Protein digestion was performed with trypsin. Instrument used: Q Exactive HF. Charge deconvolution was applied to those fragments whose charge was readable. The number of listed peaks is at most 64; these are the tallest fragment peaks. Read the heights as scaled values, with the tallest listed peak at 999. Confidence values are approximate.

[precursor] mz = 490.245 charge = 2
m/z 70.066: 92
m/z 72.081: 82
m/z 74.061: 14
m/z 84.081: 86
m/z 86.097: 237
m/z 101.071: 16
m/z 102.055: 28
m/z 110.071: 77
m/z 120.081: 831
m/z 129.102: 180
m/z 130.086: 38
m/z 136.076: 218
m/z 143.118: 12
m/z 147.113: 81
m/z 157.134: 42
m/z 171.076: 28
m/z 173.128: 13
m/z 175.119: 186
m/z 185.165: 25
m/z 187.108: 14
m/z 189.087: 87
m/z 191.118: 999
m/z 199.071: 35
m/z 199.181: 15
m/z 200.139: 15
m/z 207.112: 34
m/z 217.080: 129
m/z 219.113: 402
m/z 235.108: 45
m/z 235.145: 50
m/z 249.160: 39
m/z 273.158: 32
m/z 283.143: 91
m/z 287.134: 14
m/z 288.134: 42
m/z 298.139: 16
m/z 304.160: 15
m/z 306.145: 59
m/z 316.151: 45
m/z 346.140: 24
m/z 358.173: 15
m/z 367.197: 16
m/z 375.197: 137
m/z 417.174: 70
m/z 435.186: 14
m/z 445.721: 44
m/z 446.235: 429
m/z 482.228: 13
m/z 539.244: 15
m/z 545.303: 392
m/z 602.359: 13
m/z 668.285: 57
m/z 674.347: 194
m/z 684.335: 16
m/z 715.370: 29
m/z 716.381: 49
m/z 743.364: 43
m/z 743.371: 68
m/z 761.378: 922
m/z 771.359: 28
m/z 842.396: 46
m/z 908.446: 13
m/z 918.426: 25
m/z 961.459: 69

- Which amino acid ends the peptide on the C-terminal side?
  R, arginine.

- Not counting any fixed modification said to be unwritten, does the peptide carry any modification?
  Negative.

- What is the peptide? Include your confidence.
  AFSEVAAER
Assignment confidence: 0.99
Alternative assignments: n/a

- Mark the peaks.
  y1 at 175.119, y2 at 304.160, y3 at 375.197, y4 at 446.235, y5 at 545.303, y5++ at 273.158, y6 at 674.347, y7 at 761.378, y8 at 908.446, b2 at 219.113, b3 at 306.145, b4 at 435.186, y2-NH3 at 287.134, y3-NH3 at 358.173, y7-H2O at 743.371, y8-H2O++ at 445.721, b3-H2O at 288.134, b4-H2O at 417.174, a2 at 191.118, SE-CO internal at 189.087, SE-H2O internal at 199.071, FS-CO internal at 207.112, SE internal at 217.080, FS internal at 235.108, SEV-H2O internal at 298.139, SEV internal at 316.151, V immonium at 72.081, E immonium at 102.055, F immonium at 120.081

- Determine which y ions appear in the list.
  y1, y2, y3, y4, y5, y6, y7 and y8.